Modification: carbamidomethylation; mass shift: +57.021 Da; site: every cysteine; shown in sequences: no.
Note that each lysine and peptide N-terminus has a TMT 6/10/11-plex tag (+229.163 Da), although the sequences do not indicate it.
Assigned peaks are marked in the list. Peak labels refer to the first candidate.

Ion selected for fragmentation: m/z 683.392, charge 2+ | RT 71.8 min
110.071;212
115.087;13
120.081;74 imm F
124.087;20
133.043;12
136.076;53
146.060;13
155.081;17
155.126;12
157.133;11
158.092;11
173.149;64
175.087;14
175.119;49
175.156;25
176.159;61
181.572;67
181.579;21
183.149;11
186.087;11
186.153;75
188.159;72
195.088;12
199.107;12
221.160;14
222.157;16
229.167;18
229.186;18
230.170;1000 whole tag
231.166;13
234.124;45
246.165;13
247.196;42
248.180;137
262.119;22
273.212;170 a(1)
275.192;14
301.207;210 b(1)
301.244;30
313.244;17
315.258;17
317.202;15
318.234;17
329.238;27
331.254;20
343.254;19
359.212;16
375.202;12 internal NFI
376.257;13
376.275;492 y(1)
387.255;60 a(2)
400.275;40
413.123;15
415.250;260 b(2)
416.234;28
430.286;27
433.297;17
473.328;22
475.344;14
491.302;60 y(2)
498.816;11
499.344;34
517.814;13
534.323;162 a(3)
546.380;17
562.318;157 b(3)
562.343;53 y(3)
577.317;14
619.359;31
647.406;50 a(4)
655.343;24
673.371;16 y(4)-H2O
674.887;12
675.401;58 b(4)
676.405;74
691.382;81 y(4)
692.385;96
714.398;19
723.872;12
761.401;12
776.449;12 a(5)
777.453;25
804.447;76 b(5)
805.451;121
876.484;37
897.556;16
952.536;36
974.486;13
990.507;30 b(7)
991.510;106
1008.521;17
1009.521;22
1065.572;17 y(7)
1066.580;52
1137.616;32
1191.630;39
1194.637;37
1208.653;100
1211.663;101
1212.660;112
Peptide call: ANFIEADK 99%
PTMs: only the fixed ones | Molecular formula: C56[13C]8H102N12[15N]2O18 | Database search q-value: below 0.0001 | Source protein: Brefeldin A-inhibited guanine nucleotide-exchange protein 2 (Arfgef2, A2A5R2) | Measured neutral mass: 1364.769 Da | Residues the ladder does not order: none

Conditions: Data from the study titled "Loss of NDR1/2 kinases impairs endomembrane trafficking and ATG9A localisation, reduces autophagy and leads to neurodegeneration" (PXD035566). The sample derives from Mus musculus. Sample conditions: strain: C57BL/6J background; material: hippocampus; time: postnatal day 20; extract: total proteome (phospho-enrichment flow-through), high-pH reversed-phase fraction; tmt mix: 5 control and 5 Ndr1/2 double knockout hippocampi; fraction: high-pH fraction 4. Protease: trypsin. Mass spectrometer Orbitrap Eclipse, fragmentation HCD.